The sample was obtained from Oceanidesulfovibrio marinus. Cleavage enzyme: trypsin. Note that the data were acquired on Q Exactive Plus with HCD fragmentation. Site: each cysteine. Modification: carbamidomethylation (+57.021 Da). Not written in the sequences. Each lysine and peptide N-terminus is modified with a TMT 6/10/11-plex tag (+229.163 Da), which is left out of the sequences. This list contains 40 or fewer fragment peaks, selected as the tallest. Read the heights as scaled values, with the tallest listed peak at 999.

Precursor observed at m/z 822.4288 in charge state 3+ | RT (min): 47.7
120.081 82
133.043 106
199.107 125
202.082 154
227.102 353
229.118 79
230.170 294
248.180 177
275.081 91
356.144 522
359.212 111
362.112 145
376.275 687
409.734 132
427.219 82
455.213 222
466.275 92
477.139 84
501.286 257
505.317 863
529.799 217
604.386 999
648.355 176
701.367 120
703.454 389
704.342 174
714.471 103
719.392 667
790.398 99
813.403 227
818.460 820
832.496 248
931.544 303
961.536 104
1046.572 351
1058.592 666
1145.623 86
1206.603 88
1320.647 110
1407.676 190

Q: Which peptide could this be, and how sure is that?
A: GVDFAVLDCNSPEEVVEK
Match probability: 99%

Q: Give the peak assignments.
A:
F immonium: 120.08
C(cam) immonium: 133.04
internal-PE-CO: 199.11
internal-NS: 202.08
internal-PE: 227.10
internal-LD: 229.12
whole tag: 230.17
internal-CN: 275.08
internal-PEE: 356.14
internal-CNS: 362.11
y1: 376.28
internal-PEEV: 455.21
internal-DCNS: 477.14
b3: 501.29
y2: 505.32
y7(2+): 529.80
y3: 604.39
b4: 648.36
y4: 703.45
b5: 719.39
b6: 818.46
y5: 832.50
b7: 931.54
y6: 961.54
b8: 1046.57
y7: 1058.59
y8: 1145.62
b9: 1206.60
b10: 1320.65
b11: 1407.68

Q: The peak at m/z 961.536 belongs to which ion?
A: Peak at m/z 961.536, assigned y6: the last 6 residues (EEVVEK), charge 1+.

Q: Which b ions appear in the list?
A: b3, b4, b5, b6, b7, b8, b9, b10 and b11.